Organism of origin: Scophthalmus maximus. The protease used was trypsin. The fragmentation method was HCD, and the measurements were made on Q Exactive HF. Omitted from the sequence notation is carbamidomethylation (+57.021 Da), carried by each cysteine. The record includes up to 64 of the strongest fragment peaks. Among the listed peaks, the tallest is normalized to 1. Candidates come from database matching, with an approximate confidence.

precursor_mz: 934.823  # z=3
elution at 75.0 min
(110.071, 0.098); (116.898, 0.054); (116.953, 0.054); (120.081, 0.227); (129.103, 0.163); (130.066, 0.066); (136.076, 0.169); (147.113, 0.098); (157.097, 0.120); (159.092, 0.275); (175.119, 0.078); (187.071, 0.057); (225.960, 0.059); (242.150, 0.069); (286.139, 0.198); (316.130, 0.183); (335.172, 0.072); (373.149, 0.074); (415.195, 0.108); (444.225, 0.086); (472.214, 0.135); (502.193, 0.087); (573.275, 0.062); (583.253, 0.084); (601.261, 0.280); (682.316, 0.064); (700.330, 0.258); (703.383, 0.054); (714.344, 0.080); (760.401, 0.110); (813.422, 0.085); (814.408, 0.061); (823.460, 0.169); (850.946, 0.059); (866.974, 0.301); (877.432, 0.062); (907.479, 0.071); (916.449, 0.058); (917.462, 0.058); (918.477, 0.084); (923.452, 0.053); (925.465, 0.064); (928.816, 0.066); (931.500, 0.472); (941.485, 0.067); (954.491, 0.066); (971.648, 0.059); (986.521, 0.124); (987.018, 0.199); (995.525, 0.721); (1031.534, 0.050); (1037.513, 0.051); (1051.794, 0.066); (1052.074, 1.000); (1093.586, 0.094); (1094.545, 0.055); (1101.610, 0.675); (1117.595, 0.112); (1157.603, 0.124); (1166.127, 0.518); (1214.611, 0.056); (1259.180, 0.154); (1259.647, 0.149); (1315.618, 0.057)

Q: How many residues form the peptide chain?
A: It contains 26 residues.

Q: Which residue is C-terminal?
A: K = lysine.

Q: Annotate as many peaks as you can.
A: y1 +K (147.113), y3 +GM (335.172), y7 (703.383), y8 +G (760.401), y9 +F (907.479), y11 +PL (1117.595), y16^2+ (823.460), y17^2+ +S (866.974), y18^2+ +E (931.500), y19^2+ +Q (995.525), y20^2+ +I (1052.074), y21^2+ +V (1101.610), y22^2+ +E (1166.127), y23^2+ +W (1259.180), b2 +VG (157.097), b3 +E (286.139), b4 +W (472.214), b5 +E (601.261), b6 +V (700.330), b7 +I (813.422), b8 +Q (941.485), b12 (1315.618), y19-18^2+ (986.521), y19-17^2+ (987.018), y22-17^2+ (1157.603), b5-18 (583.253), b6-18 (682.316), b8-18 (923.452), a2 (129.103), a4 (444.225), p-18^3+ (928.816), internal GE (187.071), internal IQ (242.150), internal EW (316.130), internal GEW (373.149), internal WEV (415.195), internal GEWE (502.193), immonium F (120.081), immonium W (159.092)

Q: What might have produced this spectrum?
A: VGEWEVIQESGTTLRPLFGPGLTGMK
Est. probability: 99%

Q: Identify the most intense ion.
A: That's y20^2+ at m/z 1052.074, in other words the last 20 residues (IQESGTTLRPLFGPGLTGMK), charge 2+.

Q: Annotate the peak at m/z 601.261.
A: The peak at m/z 601.261 is b5: the first 5 residues (VGEWE), charge 1+.

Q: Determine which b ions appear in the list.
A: b2, b3, b4, b5, b6, b7, b8 and b12.

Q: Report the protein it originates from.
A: ubiquitinyl hydrolase 1 (F2P81_002067, A0A6A4TMA8), residues 302 to 327 (other genes whose proteins hold it: 1).